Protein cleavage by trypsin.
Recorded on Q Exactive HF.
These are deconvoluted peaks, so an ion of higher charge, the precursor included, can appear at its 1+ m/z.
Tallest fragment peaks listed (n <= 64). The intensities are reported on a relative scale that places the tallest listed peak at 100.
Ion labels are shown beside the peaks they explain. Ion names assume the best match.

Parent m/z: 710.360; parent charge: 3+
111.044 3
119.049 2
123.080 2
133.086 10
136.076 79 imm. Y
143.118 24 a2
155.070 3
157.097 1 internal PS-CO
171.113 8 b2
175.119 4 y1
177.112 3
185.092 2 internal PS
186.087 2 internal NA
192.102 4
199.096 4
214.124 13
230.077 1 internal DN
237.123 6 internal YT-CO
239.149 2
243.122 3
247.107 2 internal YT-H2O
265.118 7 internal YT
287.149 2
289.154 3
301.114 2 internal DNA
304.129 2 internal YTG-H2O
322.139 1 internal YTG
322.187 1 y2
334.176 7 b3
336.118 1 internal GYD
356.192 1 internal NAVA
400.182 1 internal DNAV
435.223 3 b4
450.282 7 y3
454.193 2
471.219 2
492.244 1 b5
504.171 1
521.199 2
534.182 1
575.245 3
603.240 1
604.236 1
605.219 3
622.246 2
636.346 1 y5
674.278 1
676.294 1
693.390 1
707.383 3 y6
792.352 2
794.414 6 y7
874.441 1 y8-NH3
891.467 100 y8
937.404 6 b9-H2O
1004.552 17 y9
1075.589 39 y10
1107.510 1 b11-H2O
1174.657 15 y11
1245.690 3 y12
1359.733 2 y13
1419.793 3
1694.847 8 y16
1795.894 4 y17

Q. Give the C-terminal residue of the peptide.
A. Arginine, R.

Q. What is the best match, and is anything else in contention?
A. GLYTGYDNAVALPSAADKFR
How sure: near certain

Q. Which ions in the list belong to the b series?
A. b2, b3, b4 and b5.